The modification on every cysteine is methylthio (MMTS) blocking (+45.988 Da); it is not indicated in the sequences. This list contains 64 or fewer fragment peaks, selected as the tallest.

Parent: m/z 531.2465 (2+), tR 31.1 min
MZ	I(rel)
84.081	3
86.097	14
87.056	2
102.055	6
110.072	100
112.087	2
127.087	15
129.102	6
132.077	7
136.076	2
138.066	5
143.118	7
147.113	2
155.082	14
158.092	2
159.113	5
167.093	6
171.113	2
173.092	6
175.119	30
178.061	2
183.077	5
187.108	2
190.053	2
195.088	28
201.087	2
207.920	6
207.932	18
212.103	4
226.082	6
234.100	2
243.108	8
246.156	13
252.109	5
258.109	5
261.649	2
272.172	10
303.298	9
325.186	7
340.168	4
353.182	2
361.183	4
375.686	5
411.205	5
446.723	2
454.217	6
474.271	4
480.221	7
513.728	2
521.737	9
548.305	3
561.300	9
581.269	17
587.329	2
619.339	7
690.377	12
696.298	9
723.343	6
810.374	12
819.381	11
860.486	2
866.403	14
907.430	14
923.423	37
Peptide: NQEESIDAR
Posterior probability: 99%
Theoretical neutral mass: 1060.4785 Da | Share of listed intensity explained: 19% | Backbone bonds with an ion: 6 of 8 | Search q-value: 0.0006 | Source protein: Protein flightless-1 homolog (Flii, Q9JJ28) | Order taken from the database: N1-Q2
Assignments:
- y1, 175.119
- y2, 246.156
- y3, 361.183
- y4, 474.271
- y5, 561.300
- y7, 819.381
- b2, 243.108
- y1-NH3, 158.092
- b2-NH3, 226.082
- a1, 87.056
- imm L/I, 86.097
- imm E, 102.055
- imm R-NH3, 112.087
Looks chimeric with: EAGIAATQTAK, 2+, precursor 530.78. Ions: y1 147.113, b2 201.087, b3 258.109, y5 548.305, y6 619.339, y7 690.377, y9 860.486

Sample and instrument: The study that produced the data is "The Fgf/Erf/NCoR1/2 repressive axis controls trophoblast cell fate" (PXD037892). The sample derives from Mus musculus. Recorded for this sample: strain: TSGFP trophoblast stem cell line; material: trophoblast stem cells; genotype: Tbl1x-3xFlag overexpression; treatment: PD0325901; dose: 3 µM; extract: anti-FLAG co-immunoprecipitation of nuclear extract, on-bead digest; method: Q Exactive HF. The digesting enzyme was trypsin. Fragmentation technique: HCD.